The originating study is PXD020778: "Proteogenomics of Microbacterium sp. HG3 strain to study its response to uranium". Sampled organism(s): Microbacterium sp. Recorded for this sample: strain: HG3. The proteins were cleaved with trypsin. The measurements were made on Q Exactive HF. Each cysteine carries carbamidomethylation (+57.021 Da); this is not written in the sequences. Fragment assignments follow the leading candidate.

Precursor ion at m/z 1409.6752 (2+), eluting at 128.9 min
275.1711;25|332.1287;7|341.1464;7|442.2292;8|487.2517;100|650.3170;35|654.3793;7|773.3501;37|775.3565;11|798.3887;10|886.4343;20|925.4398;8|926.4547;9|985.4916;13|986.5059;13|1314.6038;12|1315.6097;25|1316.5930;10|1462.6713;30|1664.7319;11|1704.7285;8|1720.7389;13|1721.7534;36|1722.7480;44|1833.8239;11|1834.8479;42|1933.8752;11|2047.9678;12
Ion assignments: y3 275.17; y5 487.25; y6 650.32; y8 925.44; y11 1314.60; y15 1720.74; y16 1833.82; b3 332.13; b8 773.35; b9 886.43; b10 985.49; PDGA internal 341.15
Top candidate: AMEAADALLVLGSDFPYEQFYPDGAK, 90%
Monoisotopic mass: 2817.3207 Da | Precursor mass error: +5.4 ppm | Explained intensity: 50% | Bonds covered: 10 of 25 | Observed mass: 2817.336 Da | Order not shown by the fragments: A1-E3, A4-L8, G12-F15, P16-E18, Q19-F20, P22-D23, G24-K26